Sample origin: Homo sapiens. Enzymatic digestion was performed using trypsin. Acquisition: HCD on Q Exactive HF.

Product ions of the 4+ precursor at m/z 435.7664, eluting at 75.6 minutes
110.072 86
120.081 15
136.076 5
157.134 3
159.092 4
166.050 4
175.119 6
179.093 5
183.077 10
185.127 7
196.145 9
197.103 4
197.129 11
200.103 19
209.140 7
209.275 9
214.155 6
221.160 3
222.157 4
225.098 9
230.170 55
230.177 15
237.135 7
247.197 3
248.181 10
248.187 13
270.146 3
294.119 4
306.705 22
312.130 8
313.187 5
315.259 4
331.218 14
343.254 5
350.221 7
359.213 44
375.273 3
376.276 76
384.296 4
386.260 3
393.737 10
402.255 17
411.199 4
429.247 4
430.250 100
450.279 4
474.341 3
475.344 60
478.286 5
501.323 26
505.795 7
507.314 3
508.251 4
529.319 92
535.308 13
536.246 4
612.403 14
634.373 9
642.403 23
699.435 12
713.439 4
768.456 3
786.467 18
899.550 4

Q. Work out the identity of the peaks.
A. {"376.276": "y1+", "475.344": "y2+", "612.403": "y3+", "306.705": "y3++", "699.435": "y4+", "350.221": "y4++", "786.467": "y5+", "393.737": "y5++", "899.550": "y6+", "450.279": "y6++", "359.213": "b1+", "430.250": "b2+", "529.319": "b3+", "642.403": "b4+", "713.439": "b5+", "768.456": "y5-H2O+", "505.795": "y7-NH3++", "331.218": "a1+", "402.255": "a2+", "501.323": "a3+", "157.134": "int IA-CO", "185.127": "int IA", "197.103": "int SH-CO", "200.103": "int AQ", "209.140": "int HV-CO", "225.098": "int SH", "237.135": "int HV", "294.119": "int SSH-H2O", "312.130": "int SSH", "313.187": "int IAQ", "411.199": "int SSHV", "110.072": "imm. H", "230.170": "cleaved tag"}

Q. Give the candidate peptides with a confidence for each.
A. (tmt)-EAVIAQISSHVK(tmt) - 99%

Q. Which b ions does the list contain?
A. b1, b2, b3, b4 and b5.

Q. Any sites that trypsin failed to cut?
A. No missed sites.

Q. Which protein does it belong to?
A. Disintegrin and metalloproteinase domain-containing protein 10 (ADAM10, O14672), residues 240 to 251.

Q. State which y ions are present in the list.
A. y1, y2, y3, y4, y5 and y6.